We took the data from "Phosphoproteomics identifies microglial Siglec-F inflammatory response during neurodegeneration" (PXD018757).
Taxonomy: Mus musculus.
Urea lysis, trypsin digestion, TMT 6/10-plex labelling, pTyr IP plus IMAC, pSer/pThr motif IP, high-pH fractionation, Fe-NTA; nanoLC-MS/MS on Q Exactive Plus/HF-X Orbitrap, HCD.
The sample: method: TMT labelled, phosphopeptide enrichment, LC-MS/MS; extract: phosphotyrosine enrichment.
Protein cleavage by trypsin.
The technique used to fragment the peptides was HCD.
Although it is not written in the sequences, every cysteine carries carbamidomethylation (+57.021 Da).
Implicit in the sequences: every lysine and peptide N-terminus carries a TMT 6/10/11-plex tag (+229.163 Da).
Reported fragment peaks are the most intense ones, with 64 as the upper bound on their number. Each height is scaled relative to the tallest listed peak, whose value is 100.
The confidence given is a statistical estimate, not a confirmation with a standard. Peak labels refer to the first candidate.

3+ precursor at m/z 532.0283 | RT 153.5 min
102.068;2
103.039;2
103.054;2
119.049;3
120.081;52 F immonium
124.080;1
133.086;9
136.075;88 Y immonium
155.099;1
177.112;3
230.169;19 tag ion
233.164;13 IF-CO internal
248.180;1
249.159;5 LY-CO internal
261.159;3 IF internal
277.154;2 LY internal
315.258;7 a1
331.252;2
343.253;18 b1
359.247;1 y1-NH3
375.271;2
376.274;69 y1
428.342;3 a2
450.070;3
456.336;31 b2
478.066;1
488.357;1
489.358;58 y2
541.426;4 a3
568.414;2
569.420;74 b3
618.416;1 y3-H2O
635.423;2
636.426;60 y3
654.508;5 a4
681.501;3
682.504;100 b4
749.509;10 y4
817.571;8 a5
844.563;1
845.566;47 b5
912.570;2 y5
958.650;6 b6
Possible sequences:
* IILLYIFLK, probability 0.99
Formula: C76[13C]8H138N12[15N]2O15 | Precursor error: -2.8 ppm | Matched intensity: 94% | Backbone bonds with an ion: 8 of 8 | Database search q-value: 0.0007 | Order not fixed by the main ion series: none